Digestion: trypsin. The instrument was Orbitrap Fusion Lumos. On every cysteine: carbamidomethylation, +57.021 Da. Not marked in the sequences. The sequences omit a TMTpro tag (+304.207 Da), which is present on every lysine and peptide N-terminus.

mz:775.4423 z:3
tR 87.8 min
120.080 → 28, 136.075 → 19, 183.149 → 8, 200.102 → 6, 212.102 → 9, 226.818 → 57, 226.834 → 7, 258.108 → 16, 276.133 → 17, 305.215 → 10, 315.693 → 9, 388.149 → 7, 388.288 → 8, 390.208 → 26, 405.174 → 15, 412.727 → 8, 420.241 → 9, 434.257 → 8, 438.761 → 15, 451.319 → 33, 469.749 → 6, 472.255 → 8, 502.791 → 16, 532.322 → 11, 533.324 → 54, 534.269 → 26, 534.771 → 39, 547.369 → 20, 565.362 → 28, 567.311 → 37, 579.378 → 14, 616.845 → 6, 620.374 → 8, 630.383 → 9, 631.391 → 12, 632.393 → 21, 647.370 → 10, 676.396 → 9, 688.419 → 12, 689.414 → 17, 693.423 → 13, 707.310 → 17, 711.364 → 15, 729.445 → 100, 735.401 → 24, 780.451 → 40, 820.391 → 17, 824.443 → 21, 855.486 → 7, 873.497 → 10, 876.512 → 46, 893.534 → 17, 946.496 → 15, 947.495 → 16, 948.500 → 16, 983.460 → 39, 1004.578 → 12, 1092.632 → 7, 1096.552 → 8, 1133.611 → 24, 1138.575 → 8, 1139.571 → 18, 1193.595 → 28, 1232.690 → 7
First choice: DIPVFQEVAQLSQNK
Est. probability: 0.99
Molecular formula: C92[13C]14H172N22[15N]4O31; Calculated monoisotopic mass: 2323.3033 Da; Mass error: +0.8 ppm; Bonds covered: 13 of 14; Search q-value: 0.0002
Peak identities: immonium F (120.080); whole tag (305.215); FQE internal (405.174); b1+ (420.241); y5-NH3++ (438.761); y1+ (451.319); PVFQ internal (472.255); y6-NH3++ (502.791); b2+ (533.324); y2+ (565.362); b3+ (630.383); y3-NH3+ (676.396); y3+ (693.423); b4+ (729.445); y4+ (780.451); b5+ (876.512); y5+ (893.534); b6+ (1004.578); y7+ (1092.632); b7+ (1133.611); b8+ (1232.690)
Apparently also in the isolation window: EVVGPSFNPIYIMADSGAR (3+), giving y4+ (390.208); b3+ (632.393); b4+ (689.414); y7+ (707.310); b6+ (873.497); y9+ (983.460); y11+ (1193.595)